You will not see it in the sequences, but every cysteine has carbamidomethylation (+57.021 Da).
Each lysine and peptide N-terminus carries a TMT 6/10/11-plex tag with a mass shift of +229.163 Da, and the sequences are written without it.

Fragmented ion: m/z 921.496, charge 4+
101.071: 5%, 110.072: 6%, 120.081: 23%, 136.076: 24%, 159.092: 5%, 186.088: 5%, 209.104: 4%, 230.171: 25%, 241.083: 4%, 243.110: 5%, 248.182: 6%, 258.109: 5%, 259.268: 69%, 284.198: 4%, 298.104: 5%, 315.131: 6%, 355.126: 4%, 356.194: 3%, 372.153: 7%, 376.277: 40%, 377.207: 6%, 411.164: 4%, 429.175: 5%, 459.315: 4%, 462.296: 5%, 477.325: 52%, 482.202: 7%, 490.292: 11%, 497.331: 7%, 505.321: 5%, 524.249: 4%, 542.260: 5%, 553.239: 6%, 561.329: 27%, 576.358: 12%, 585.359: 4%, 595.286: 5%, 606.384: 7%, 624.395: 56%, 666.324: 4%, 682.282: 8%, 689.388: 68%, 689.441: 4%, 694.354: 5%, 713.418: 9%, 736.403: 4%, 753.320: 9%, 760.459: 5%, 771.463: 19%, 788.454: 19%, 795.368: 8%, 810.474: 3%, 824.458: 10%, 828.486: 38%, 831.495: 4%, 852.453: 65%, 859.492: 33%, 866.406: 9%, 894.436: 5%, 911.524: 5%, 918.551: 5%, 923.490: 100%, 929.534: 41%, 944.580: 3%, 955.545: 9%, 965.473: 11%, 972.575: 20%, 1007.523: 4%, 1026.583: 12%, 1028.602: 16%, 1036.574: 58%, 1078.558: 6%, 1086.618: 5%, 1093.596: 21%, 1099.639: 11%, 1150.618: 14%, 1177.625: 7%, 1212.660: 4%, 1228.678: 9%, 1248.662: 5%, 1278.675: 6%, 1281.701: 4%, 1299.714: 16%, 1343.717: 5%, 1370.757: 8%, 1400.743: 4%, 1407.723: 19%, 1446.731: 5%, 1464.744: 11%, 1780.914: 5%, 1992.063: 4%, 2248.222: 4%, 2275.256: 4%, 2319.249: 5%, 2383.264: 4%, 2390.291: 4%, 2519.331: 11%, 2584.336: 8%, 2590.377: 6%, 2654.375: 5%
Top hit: M[+15.9949]IAQYAIGGQEGLLVLGTDHAAEAVTGFFTK [0.99]
Molecular formula: C161[13C]8H266N38[15N]2O49S
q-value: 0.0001
Measured neutral mass: 3681.955 Da
Fragment matches: imm Q (101.071); imm H (110.072); imm F (120.081); imm Y (136.076); internal GQ (186.088); internal HA (209.104); intact tag (230.171); internal GGQ (243.110); internal QE (258.109); internal GLL (284.198); internal GQE (315.131); internal IGGQ (356.194); internal GGQE (372.153); y1 (376.277); b1 (377.207); internal GTDH (411.164); y2-H2O (459.315); a2 (462.296); y2 (477.325); b2 (490.292); b3-CH4SO (497.331); b3 (561.329); y3-H2O (606.384); y3 (624.395); b4 (689.388); y4 (771.463); b5-CH4SO (788.454); y5-H2O (810.474); a5 (824.458); y5 (828.486); b5 (852.453); b6-CH4SO (859.492); y6-H2O (911.524); b6 (923.490); y6 (929.534); b7-CH4SO (972.575); y7 (1028.602); b7 (1036.574); b9-CH4SO (1086.618); b8 (1093.596); y8 (1099.639); b9 (1150.618); y9 (1228.678); b10 (1278.675); y10-H2O (1281.701); y10 (1299.714); b11-CH4SO (1343.717); y11 (1370.757); b12-CH4SO (1400.743); b11 (1407.723); b12-H2O (1446.731); b12 (1464.744); y15 (1780.914); b23 (2584.336); y23 (2590.377)

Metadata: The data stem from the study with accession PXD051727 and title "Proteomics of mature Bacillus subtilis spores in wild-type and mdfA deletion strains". Sample: Bacillus subtilis PY79. Sample conditions: strain: PY79; material: mature spores; extract: high pH reversed-phase peptide fraction; fraction: 6. Digestion enzyme: trypsin. Instrument | Orbitrap Fusion.